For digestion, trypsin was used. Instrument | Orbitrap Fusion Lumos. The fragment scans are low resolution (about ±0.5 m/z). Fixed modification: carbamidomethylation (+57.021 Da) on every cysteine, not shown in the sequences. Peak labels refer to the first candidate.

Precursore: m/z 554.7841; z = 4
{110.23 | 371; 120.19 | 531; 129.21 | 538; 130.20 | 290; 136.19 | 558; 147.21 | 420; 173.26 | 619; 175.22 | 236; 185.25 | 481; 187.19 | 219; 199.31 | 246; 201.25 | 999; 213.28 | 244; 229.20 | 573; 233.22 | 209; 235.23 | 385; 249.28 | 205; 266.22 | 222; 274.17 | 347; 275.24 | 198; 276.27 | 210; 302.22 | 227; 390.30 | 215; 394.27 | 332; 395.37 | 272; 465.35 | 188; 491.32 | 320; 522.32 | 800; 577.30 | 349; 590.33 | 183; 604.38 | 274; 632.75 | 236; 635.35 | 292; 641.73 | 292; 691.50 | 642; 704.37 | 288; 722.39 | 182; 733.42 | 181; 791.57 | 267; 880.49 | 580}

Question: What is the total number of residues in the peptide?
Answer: A total of 20 residues.

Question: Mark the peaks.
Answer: 110.23 [imm(H)]; 129.21 [y1-H2O]; 136.19 [imm(Y)]; 147.21 [y1]; 233.22 [b4 2+]; 266.22 [b2]; 276.27 [y2]; 394.27 [b3]; 465.35 [b4]; 522.32 [b5]; 577.30 [y10 2+]; 635.35 [b6]; 641.73 [y11 2+ or b18-H2O 3+]; 691.50 [y12 2+]; 704.37 [b7-H2O]; 722.39 [b7]; 791.57 [y14 2+]; 880.49 [y7]

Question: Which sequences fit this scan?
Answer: HQQAGLSLVESADKYAELEK (confidence 0.99)

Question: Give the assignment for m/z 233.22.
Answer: The peak at m/z 233.22 belongs to b4 2+, i.e. the first 4 residues (HQQA), charge 2+.

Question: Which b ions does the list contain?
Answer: b2, b3, b4, b5, b6 and b7.